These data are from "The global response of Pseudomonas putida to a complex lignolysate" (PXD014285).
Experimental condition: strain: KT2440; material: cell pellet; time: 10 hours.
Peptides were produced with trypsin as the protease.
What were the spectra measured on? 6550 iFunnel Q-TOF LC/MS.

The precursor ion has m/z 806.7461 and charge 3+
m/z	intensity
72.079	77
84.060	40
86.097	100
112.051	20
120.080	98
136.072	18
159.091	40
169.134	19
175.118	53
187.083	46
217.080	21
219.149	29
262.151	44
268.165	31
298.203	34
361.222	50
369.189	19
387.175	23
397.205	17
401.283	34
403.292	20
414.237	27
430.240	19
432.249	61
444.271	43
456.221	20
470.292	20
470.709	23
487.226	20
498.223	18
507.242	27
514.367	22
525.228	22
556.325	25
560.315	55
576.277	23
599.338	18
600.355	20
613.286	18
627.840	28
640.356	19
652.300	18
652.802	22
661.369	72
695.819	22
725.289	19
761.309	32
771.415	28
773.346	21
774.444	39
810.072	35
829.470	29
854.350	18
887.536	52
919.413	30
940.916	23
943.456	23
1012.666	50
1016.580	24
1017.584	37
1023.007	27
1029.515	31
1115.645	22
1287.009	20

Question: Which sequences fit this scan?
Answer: EGADLGSMPVAQFVELLTQAVSR
How sure: almost certain

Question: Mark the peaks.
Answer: {"175.118": "y_1", "262.151": "y_2", "361.222": "y_3", "432.249": "y_4", "560.315": "y_5", "661.369": "y_6", "774.444": "y_7", "887.536": "y_8", "444.271": "y_8++", "1016.580": "y_9", "1115.645": "y_10", "829.470": "y_15++", "761.309": "b_8", "525.228": "b_6-H2O", "268.165": "internal-PVA", "414.237": "internal-LTQA", "72.079": "imm V", "86.097": "imm L/I", "120.080": "imm F"}

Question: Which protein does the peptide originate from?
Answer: Threonine--tRNA ligase (thrS, Q88K27), residues 611 to 633.

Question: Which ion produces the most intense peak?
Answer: The identity of the m/z 86.097 peak is imm L/I: the immonium ion of leucine or isoleucine.

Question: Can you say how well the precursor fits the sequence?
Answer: Theoretical m/z 806.7493; mass error -4.0 ppm.